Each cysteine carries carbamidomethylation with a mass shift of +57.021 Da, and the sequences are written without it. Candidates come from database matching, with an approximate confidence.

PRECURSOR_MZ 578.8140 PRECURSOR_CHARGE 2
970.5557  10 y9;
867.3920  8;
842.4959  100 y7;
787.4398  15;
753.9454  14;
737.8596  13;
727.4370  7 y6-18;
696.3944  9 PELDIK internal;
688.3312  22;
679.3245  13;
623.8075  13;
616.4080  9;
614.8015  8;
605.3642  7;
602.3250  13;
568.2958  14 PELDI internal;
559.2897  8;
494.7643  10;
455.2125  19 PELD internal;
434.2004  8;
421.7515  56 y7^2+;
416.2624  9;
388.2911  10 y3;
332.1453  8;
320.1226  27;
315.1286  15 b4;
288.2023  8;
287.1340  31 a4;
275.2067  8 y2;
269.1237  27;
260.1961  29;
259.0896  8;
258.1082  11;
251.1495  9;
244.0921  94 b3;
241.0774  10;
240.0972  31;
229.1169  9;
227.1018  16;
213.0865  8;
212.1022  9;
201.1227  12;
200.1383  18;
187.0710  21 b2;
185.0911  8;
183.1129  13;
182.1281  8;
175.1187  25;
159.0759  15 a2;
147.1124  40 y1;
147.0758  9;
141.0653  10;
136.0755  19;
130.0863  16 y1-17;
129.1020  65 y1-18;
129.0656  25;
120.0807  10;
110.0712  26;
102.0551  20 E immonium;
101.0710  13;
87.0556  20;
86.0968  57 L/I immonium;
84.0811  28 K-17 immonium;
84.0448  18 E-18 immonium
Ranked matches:
* ADGAPELDIKK (0.99)
Theoretical neutral mass: 1155.6136 Da; Error: -0.1 ppm; Intensity explained: 52%; Bond coverage: 6 of 10; Protein match: Glycine--tRNA ligase (100123216, A0A7M7GBT4); Protein's organism: Nasonia vitripennis; Precursor neutral mass: 1155.613 Da; Stretches of unproven order: A1-D2, P5-D8

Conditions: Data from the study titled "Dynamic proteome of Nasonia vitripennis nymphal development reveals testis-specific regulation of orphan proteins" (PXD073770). The sample derives from Nasonia vitripennis. Digestion enzyme: trypsin. The mass spectrometer used for acquisition was Q Exactive HF.